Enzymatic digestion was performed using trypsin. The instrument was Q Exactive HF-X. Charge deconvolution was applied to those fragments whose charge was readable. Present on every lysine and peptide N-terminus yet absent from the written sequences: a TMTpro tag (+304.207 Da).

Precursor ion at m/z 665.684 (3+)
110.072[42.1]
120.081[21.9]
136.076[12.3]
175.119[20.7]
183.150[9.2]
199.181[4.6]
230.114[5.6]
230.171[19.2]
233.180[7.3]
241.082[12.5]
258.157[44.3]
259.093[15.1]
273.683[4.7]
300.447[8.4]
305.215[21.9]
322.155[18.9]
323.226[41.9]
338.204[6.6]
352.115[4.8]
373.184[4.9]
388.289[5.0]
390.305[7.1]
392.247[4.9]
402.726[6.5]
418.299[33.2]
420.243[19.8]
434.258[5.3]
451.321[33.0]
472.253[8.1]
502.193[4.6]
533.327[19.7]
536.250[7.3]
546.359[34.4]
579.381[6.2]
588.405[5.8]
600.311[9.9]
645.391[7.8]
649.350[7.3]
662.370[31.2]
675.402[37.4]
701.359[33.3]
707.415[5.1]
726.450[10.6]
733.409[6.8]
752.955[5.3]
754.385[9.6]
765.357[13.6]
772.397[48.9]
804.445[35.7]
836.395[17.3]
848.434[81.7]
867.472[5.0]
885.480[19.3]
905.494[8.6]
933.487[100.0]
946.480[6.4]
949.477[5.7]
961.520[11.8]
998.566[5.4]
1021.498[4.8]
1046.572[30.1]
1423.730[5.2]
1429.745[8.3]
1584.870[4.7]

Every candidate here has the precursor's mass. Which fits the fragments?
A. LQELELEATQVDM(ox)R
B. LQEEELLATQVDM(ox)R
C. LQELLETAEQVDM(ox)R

B, namely LQEEELLATQVDM(ox)R. b and y ions that find a matching peak: 8 for A, 12 for B and 6 for C.

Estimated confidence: near certain, 99%
Labelled peaks: 175.12 = y1 | 258.16 = y2-CH4SO | 305.22 = tag ion | 322.16 = y2 | 373.18 = y3-CH4SO | 390.31 = a1 | 418.30 = b1 | 472.25 = y4-CH4SO | 536.25 = y4 | 546.36 = b2 | 600.31 = y5-CH4SO | 675.40 = b3 | 701.36 = y6-CH4SO | 765.36 = y6 | 772.40 = y7-CH4SO | 804.45 = b4 | 836.40 = y7 | 885.48 = y8-CH4SO | 905.49 = a5 | 933.49 = b5 | 949.48 = y8 | 998.57 = y9-CH4SO | 1046.57 = b6